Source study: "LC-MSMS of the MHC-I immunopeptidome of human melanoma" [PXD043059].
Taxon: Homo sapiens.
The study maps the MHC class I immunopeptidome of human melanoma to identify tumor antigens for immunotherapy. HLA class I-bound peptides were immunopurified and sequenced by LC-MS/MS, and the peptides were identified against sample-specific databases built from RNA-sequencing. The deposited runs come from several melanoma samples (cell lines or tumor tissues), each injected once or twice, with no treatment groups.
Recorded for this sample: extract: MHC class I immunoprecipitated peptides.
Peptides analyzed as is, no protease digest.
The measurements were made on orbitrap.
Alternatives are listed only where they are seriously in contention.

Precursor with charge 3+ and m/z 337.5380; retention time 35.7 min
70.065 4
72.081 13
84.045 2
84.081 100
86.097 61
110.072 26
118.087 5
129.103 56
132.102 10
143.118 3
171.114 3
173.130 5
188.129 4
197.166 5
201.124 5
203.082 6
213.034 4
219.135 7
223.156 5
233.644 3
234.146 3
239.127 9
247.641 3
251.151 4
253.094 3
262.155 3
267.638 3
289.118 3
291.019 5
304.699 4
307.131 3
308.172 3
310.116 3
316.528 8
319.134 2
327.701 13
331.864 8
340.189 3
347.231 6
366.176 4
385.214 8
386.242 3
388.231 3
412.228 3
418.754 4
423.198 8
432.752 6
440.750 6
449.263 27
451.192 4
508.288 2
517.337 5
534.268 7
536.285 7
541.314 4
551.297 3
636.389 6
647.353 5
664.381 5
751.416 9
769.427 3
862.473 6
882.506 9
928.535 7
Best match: KLDHGIKSL
ID confidence: confident
Next best: none
Molecular formula: C45H79N13O13 | Error: +0.1 ppm | Matched intensity: 60% | Bonds covered: 8 of 8 | Protein: Transcriptional protein SWT1 (SWT1, Q5T5J6) | Residues: 143-151 | Taxon: Homo sapiens | Observed mass: 1009.592 Da | Order not shown by the fragments: none
Ion assignments: {"84.081": "Imm-K-NH3", "86.097": "Imm-L/I", "110.072": "Imm-H", "132.102": "y1+", "201.124": "y2-H2O+", "219.135": "y2+", "239.127": "b4-NH3++", "247.641": "b4++", "267.638": "b5-NH3++", "308.172": "int HGI", "310.116": "int DHG", "327.701": "y6++", "331.864": "parent-NH3+++", "340.189": "b3-NH3+", "347.231": "y3+", "385.214": "y7++", "386.242": "int GIKS", "388.231": "b7-NH3++", "423.198": "int LDHG", "432.752": "y8-H2O++", "517.337": "y5+", "534.268": "b5-NH3+", "551.297": "b5+", "636.389": "y6-H2O+", "647.353": "b6-NH3+", "664.381": "b6+", "751.416": "y7-H2O+", "769.427": "y7+", "882.506": "y8+"}